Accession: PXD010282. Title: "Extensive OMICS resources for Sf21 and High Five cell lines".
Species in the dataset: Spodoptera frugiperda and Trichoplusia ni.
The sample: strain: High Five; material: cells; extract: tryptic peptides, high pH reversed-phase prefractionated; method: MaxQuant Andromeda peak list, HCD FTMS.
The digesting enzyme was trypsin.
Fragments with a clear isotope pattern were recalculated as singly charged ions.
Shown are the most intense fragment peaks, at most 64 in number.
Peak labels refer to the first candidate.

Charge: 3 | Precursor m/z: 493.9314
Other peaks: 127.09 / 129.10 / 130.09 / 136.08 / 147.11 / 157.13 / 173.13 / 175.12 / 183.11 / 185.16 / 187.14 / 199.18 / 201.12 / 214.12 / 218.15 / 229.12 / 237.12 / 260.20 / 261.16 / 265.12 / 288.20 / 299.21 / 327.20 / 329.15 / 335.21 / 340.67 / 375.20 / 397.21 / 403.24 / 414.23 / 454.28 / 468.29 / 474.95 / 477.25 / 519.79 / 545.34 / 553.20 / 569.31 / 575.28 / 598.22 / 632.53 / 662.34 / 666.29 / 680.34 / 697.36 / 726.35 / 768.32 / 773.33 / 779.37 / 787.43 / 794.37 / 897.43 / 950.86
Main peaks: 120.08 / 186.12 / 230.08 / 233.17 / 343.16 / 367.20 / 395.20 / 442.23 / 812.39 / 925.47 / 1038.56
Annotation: 147.11 y1, 260.20 y2, 454.28 y4, 569.31 y5, 697.36 y6, 812.39 y7, 925.47 y8, 1038.56 y9, 519.79 y9²⁺, 229.12 b2, 343.16 b3, 442.23 b4, 129.10 y1-H2O, 130.09 y1-NH3, 680.34 y6-NH3, 340.67 y6-NH3²⁺, 201.12 a2, 414.23 a4, 327.20 internal-NVL, 329.15 internal-DNV
Candidate: LDNVLLDQDGHIK - very strong
Modifications: none | Elemental formula: C64H106N18O22 | Monoisotopic mass: 1478.7729 Da | Intensity explained: 44% | Bonds covered: 10 of 12 | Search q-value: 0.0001 | Residues the ladder does not order: L1-D2, G10-H11